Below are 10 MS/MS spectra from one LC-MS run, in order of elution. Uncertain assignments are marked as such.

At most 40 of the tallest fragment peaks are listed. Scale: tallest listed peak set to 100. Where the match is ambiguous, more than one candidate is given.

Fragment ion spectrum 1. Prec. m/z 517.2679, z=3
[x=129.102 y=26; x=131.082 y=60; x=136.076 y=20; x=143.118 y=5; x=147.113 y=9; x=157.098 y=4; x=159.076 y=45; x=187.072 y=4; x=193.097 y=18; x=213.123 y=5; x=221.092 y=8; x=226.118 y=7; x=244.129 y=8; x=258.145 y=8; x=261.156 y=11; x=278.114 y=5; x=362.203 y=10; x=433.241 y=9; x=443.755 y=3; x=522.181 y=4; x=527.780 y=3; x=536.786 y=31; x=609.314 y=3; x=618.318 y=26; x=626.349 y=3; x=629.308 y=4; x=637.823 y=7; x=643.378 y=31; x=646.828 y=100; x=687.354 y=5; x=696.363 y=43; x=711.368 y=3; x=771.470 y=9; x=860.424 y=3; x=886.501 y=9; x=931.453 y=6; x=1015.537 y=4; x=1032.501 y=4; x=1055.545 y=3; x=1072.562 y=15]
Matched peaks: 129.102 y1-H2O; 131.082 y2²⁺; 136.076 imm Y; 147.113 y1; 157.098 int. VG; 159.076 b2; 187.072 int. GE; 193.097 int. GY-CO; 221.092 int. GY; 244.129 y2-NH3; 258.145 b3; 261.156 y2; 278.114 int. GYG; 362.203 y3; 433.241 y4; 443.755 y8²⁺; 527.780 y10-H2O²⁺; 536.786 y10²⁺; 609.314 y11-H2O²⁺; 618.318 y11²⁺; 626.349 y6-NH3; 637.823 y12-H2O²⁺; 643.378 y6; 646.828 y12²⁺; 687.354 y13-H2O²⁺; 696.363 y13²⁺; 771.470 y7; 886.501 y8; 1015.537 y9; 1055.545 y10-NH3; 1072.562 y10
Rank 1: SAVGYGEDKPIATNK (99%)
Theoretical neutral mass: 1548.7784 Da
Explained intensity: 93%

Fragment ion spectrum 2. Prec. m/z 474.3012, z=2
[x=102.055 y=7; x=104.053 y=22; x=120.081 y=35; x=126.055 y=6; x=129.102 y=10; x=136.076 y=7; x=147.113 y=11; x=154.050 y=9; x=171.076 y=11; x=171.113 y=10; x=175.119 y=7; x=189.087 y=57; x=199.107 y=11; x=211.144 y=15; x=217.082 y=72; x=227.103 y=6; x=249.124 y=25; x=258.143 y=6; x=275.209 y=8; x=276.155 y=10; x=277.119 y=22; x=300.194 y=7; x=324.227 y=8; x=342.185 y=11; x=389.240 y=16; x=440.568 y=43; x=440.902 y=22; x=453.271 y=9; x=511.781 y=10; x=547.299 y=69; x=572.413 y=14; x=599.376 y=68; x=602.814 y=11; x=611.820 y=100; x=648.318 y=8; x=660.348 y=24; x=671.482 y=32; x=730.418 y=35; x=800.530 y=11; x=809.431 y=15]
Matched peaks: 102.055 imm E; 120.081 imm F; 129.102 y1-H2O; 147.113 y1; 249.124 a2; 275.209 y2; 277.119 b2; 572.413 y5; 671.482 y6; 800.530 y7
Rank 1: FEVALIKK (80%); alternatively other (20%)

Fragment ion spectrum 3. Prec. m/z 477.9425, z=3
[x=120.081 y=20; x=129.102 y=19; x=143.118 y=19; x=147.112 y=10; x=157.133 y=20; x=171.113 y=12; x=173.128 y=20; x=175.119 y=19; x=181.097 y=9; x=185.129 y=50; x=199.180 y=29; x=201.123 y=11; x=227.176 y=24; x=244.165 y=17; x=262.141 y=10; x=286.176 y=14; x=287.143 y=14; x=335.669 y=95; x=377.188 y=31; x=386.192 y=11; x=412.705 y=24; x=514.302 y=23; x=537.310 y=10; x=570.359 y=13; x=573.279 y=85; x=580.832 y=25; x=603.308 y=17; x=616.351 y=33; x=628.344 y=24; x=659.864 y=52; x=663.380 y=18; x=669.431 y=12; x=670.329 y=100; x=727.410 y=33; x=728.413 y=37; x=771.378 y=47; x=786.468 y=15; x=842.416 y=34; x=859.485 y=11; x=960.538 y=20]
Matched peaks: 129.102 y1-H2O; 147.112 y1; 173.128 a2; 201.123 b2; 244.165 a3; 262.141 y2; 537.310 y9²⁺; 580.832 y10²⁺; 616.351 y11²⁺; 659.864 y12²⁺; 670.329 b7-H2O; 859.485 y7; 960.538 y8
Rank 1: LSASLTDKILQDK (99%)
Theoretical neutral mass: 1430.7981 Da
Explained intensity: 31%

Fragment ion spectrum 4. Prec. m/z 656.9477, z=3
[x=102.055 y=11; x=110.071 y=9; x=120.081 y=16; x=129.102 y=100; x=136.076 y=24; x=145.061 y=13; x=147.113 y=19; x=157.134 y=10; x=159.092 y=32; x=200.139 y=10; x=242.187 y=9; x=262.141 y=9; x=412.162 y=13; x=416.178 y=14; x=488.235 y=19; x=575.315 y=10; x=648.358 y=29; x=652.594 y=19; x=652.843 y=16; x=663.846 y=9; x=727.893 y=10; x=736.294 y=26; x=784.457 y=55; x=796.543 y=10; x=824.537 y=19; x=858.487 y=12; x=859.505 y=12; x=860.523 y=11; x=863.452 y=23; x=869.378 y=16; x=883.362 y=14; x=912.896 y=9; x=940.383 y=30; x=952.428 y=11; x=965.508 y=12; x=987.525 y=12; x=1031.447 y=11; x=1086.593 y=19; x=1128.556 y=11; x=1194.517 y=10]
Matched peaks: 102.055 imm E; 120.081 imm F; 129.102 y1-H2O; 136.076 imm Y; 145.061 b2; 147.113 y1; 869.378 y15²⁺; 912.896 y16²⁺; 1031.447 y8; 1194.517 y9
Rank 1: SGSGGEDGKYGFEQYMEK (90%)
Theoretical neutral mass: 1967.8207 Da
Explained intensity: 32%

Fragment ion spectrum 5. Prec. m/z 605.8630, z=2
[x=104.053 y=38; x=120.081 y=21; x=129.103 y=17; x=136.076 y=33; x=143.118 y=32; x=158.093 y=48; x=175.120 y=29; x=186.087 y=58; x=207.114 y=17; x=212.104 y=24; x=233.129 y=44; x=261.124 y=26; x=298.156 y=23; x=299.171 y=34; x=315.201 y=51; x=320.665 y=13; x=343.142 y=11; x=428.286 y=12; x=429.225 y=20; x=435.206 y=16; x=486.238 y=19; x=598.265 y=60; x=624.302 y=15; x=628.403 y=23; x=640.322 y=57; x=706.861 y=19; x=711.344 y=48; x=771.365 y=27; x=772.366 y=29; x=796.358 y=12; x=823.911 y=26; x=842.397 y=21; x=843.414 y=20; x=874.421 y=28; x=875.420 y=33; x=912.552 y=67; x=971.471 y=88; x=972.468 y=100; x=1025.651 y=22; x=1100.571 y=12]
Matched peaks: 129.103 y1-H2O; 158.093 a2; 186.087 b2; 299.171 b3; 315.201 y3; 428.286 y4; 628.403 y6; 912.552 y9
Rank 1: NAIGNLSLLPAK (90%)
Theoretical neutral mass: 1209.7081 Da
Explained intensity: 24%

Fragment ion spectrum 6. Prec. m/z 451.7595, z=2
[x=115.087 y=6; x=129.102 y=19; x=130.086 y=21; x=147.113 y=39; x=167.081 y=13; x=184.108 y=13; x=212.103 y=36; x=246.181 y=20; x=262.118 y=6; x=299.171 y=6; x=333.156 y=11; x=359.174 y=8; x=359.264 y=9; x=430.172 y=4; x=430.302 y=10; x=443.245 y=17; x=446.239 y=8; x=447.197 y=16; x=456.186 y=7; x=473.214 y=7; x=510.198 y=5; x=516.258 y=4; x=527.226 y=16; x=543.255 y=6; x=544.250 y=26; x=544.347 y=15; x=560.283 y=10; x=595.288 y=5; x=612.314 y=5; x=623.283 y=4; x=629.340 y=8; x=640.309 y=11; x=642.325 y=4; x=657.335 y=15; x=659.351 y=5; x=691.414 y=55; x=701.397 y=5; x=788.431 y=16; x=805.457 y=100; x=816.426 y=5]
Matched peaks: 129.102 y1-H2O; 130.086 y1-NH3; 147.113 y1; 184.108 a2; 212.103 b2; 246.181 y2; 262.118 int. NF; 299.171 int. NAL; 333.156 int. FNA; 359.174 b3; 359.264 y3; 430.302 y4; 443.245 parent-NH3²⁺; 446.239 int. FNAL; 447.197 int. NFNA; 456.186 b4-NH3; 473.214 b4; 516.258 a5; 527.226 b5-NH3; 544.250 b5; 544.347 y5; 629.340 a6; 640.309 b6-NH3; 657.335 b6; 691.414 y6; 788.431 y7-NH3; 805.457 y7
Rank 1: PNFNALVK (99%)
Theoretical neutral mass: 901.5022 Da
Explained intensity: 87%

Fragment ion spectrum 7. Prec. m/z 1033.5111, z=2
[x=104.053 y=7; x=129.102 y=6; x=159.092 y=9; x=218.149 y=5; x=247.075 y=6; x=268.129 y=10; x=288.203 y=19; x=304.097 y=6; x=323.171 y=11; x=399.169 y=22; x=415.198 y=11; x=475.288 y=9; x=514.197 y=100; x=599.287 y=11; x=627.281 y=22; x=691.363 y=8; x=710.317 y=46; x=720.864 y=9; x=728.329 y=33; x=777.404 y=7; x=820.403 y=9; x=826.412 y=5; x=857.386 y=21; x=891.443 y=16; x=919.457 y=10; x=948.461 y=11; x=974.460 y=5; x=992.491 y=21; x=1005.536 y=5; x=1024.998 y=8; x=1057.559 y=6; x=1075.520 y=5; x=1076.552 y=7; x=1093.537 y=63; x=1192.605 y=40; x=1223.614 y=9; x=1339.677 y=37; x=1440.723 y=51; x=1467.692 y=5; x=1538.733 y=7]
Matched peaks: 159.092 imm W; 288.203 y2; 415.198 b3; 826.412 y14²⁺; 919.457 y15²⁺; 948.461 y8; 1024.998 parent-NH3²⁺; 1076.552 y9; 1223.614 y10; 1467.692 y12; 1538.733 y13
Rank 1: IDWLADEFKSEESIDLR (90%)
Theoretical neutral mass: 2065.0004 Da
Explained intensity: 14%

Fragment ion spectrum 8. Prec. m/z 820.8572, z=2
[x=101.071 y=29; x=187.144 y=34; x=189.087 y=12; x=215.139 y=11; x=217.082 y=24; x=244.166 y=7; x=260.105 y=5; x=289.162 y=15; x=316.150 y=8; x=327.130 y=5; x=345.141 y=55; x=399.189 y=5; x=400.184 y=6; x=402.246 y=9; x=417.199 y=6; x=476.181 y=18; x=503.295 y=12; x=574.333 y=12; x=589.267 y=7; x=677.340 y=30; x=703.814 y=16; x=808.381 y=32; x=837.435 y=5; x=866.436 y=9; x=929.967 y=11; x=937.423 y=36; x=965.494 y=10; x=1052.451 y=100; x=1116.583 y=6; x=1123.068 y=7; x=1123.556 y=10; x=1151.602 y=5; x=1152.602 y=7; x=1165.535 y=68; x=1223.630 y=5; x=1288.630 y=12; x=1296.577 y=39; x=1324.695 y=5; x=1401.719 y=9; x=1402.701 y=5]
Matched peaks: 101.071 imm Q; 187.144 int. TL-CO; 189.087 a2; 215.139 int. TL; 217.082 b2; 260.105 int. QM; 289.162 y3; 327.130 b3-H2O; 345.141 b3; 402.246 y4; 476.181 b4; 503.295 y5; 574.333 y6; 589.267 b5; 677.340 y7; 703.814 y13-H2O²⁺; 808.381 y8; 937.423 y9; 1052.451 y10; 1165.535 y11; 1296.577 y12
Rank 1: SEQMLDEMCATLGGR (90%)

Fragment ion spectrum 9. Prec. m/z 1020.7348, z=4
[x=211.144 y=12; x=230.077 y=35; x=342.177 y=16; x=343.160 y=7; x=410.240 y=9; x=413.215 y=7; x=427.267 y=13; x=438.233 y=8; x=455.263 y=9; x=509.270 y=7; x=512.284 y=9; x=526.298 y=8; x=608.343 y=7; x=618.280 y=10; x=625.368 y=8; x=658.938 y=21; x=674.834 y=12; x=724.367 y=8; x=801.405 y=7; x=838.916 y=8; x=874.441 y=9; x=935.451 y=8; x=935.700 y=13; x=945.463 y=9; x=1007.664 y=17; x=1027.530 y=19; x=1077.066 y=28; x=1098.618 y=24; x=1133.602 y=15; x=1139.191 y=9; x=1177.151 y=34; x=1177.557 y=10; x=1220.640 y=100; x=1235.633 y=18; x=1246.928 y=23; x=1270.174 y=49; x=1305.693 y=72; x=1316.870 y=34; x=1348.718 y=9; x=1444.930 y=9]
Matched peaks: -
Rank 1: unidentified

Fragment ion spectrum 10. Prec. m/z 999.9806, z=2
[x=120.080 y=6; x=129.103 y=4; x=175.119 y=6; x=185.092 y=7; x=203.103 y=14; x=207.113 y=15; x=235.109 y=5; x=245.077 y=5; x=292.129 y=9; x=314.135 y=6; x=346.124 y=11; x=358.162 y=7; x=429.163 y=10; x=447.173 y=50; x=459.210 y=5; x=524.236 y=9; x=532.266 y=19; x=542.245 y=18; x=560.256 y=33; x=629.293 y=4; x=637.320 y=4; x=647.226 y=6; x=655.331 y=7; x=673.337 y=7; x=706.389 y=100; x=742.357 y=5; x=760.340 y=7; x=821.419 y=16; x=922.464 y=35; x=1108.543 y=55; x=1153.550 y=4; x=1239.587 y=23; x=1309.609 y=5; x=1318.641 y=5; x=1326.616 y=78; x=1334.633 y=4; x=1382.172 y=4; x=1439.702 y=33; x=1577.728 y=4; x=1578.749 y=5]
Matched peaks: 120.080 imm F; 175.119 y1
Rank 1: VSHVATAYEFNYLEAER (45%); alternatively other (55%)

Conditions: Species in the dataset: Cellulophaga lytica and Pseudosulfitobacter pseudonitzschiae. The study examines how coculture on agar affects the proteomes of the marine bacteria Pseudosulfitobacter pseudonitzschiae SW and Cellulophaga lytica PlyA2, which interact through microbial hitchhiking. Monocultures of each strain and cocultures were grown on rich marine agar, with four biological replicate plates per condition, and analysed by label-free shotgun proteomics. Conditions of this sample: material: cells from agar colonies; medium: RMAR agar (1.2% agar). Enzymatic digestion was performed using trypsin. Instrument: Orbitrap Exploris 480 (fragmentation by HCD).